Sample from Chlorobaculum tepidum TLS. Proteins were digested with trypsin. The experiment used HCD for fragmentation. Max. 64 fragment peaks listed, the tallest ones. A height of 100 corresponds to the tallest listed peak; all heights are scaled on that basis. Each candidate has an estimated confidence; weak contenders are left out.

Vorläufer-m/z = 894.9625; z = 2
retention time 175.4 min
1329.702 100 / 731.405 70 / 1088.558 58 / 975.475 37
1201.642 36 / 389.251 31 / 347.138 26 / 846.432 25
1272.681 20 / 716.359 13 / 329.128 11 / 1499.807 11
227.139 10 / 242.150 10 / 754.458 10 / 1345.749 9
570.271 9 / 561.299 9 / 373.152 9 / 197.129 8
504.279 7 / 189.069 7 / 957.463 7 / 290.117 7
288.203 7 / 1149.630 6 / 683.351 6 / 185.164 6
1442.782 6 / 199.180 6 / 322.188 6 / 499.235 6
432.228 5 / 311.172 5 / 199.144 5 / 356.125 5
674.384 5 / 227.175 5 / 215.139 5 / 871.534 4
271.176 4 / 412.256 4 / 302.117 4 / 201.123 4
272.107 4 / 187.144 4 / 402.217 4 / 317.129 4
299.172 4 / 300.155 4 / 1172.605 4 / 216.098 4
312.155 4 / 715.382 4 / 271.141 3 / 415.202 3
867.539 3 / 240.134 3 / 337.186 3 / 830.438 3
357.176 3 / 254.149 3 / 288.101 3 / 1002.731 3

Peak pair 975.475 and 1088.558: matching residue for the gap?
Gap of 113.083 observed, consistent with residue mass 113.084 for leucine or isoleucine (L/I).

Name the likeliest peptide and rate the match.
SAMGIGALLEDGLGDTIR, probability 99%

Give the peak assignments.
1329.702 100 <y13> / 731.405 70 <y7> / 1088.558 58 <y10> / 975.475 37 <y9>
1201.642 36 <y11> / 389.251 31 <y3> / 347.138 26 <b4> / 846.432 25 <y8>
1272.681 20 <y12> / 716.359 13 <unassigned> / 329.128 11 <b4-H2O> / 1499.807 11 <y15>
227.139 10 <unassigned> / 242.150 10 <int. IGA> / 754.458 10 <unassigned> / 1345.749 9 <unassigned>
570.271 9 <b7-H2O> / 561.299 9 <y5> / 373.152 9 <unassigned> / 197.129 8 <int. TI-H2O>
504.279 7 <y4> / 189.069 7 <int. MG> / 957.463 7 <y9-H2O> / 290.117 7 <b3>
288.203 7 <y2> / 1149.630 6 <unassigned> / 683.351 6 <b8-H2O> / 185.164 6 <unassigned>
1442.782 6 <y14> / 199.180 6 <int. LL-CO> / 322.188 6 <unassigned> / 499.235 6 <b6-H2O>
432.228 5 <unassigned> / 311.172 5 <unassigned> / 199.144 5 <unassigned> / 356.125 5 <unassigned>
674.384 5 <y6> / 227.175 5 <int. LL> / 215.139 5 <int. TI> / 871.534 4 <unassigned>
271.176 4 <y2-NH3> / 412.256 4 <unassigned> / 302.117 4 <unassigned> / 201.123 4 <unassigned>
272.107 4 <b3-H2O> / 187.144 4 <int. TI-CO> / 402.217 4 <unassigned> / 317.129 4 <unassigned>
299.172 4 <int. GIGA> / 300.155 4 <unassigned> / 1172.605 4 <unassigned> / 216.098 4 <unassigned>
312.155 4 <unassigned> / 715.382 4 <unassigned> / 271.141 3 <unassigned> / 415.202 3 <unassigned>
867.539 3 <unassigned> / 240.134 3 <unassigned> / 337.186 3 <unassigned> / 830.438 3 <unassigned>
357.176 3 <unassigned> / 254.149 3 <unassigned> / 288.101 3 <unassigned> / 1002.731 3 <unassigned>
Probably mixed in: RAVIGTGVILNGSTPVYDLVNGTVLR, charge 3, m/z 895.51; its peaks: 754.458 [b8]; 867.539 [b9]; 871.534 [y8]; 1149.630 [y10]; 1345.749 [y12]